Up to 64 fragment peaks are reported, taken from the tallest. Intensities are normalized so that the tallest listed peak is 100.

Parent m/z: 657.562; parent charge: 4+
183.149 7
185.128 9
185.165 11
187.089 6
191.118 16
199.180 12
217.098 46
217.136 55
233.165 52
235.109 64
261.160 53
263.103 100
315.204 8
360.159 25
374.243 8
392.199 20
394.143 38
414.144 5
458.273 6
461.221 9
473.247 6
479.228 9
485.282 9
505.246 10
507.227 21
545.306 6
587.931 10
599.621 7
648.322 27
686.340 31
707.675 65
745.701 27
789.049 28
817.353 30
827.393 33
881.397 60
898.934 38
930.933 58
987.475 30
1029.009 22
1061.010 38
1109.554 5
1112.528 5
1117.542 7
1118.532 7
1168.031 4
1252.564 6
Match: FDMIFIVKDEHNEERDMM[Oxidation]LAK (confidence 60%); else FDMIFIVKDEHNEERDM[Oxidation]MLAK (confidence 40%)
Localization is not certain.
Protein: DNA replication licensing factor MCM5 (Mcm5, P49718); Protein's organism: Mus musculus; Measured neutral mass: 2626.219 Da
Annotated peaks, assuming the first:
185.128 → int LA
233.165 → int IF-28
235.109 → a2
261.160 → int IF
263.103 → b2
360.159 → int DMI
374.243 → int IFI
392.199 → int MIF
394.143 → b3
473.247 → y8-64^2
505.246 → y8^2
507.227 → b4
587.931 → y14^3
707.675 → y17^3
789.049 → y19^3
817.353 → y13^2
827.393 → y20^3
881.397 → y14^2
898.934 → y15-64^2
930.933 → y15^2
987.475 → y16^2
1029.009 → y17-64^2
1061.010 → y17^2
1117.542 → y18^2
1252.564 → y10

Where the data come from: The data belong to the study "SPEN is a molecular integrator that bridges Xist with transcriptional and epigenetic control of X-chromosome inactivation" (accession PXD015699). Organism of origin: Mus musculus. Conditions of this sample: material: nuclear extract; extract: GFP-trap immunoprecipitate. Proteins were digested with trypsin. The spectra come from Q Exactive HF-X, and fragmentation was by HCD.